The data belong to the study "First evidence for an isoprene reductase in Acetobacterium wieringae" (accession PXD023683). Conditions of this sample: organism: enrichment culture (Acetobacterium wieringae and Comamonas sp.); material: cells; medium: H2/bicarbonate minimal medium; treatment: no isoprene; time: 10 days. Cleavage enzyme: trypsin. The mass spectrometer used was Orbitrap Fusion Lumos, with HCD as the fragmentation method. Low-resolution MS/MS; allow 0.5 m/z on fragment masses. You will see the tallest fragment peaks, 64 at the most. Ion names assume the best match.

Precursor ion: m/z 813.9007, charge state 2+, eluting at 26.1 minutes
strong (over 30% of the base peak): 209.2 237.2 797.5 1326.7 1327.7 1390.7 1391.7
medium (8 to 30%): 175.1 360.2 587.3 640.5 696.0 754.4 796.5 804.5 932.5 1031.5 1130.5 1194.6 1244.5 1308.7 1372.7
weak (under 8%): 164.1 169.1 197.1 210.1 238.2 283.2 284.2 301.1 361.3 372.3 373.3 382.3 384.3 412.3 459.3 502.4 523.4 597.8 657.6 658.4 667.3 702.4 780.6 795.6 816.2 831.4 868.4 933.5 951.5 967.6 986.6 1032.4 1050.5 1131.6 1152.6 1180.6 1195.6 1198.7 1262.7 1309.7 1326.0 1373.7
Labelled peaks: 209.2 a2, 237.2 b2, 284.2 y2, 587.3 y5, 597.8 y10++, 667.3 a6, 696.0 y12++, 702.4 y6, 796.5 b7, 831.4 y7, 932.5 y8, 933.5 y8 13C, 1031.5 y9, 1032.4 y9 13C, 1194.6 y10, 1195.6 y10 13C, 1372.7 y12-H2O, 1390.7 y12, 1391.7 y12 13C
Rank 1: HVPVYVTEDM[+15.9949]VGHK (very strong)
Chemical formula: C72H111N19O22S
Calculated mass: 1625.7872 Da
Mass error: -0.2 ppm
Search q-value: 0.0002
Measured neutral mass: 1625.787 Da
Stretches of unproven order: H1-V2, P3-V4, M10-G12, H13-K14